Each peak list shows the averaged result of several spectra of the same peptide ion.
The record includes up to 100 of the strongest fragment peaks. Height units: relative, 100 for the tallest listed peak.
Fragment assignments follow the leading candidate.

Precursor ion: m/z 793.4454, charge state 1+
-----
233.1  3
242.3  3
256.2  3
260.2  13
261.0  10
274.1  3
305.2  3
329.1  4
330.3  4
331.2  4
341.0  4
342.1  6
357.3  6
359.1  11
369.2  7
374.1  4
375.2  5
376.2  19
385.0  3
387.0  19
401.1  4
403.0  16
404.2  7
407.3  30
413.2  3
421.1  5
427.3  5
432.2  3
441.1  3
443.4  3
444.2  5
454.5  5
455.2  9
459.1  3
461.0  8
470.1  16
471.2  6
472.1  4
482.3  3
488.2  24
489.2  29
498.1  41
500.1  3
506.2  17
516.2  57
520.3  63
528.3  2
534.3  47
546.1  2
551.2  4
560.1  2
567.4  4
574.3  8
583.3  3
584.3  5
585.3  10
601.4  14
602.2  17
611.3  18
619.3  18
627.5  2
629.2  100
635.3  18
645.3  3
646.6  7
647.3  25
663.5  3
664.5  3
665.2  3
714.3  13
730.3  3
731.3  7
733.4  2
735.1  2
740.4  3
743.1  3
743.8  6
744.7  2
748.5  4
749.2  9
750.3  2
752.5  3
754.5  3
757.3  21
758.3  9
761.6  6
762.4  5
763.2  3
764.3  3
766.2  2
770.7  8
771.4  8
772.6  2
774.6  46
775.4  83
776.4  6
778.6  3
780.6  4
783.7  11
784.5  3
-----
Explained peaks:
260.2  y2 +LK
407.3  y3 +F
520.3  y4 +L
635.3  y5 +D
534.3  b5
647.3  b6 +L
516.2  b5-H2O
629.2  b6-H2O
359.1  a4
506.2  a5
619.3  a6
775.4  parent-H2O
Candidate: GTDLFLK (high)
Mods: none
Elemental formula: C37H60N8O11
Calculated mass: 792.4382 Da
Bond coverage: 5 of 6
Organism: Escherichia coli

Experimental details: Species of origin: Escherichia coli. The experiment used CID for fragmentation. The fragment scans are low resolution (about ±0.5 m/z).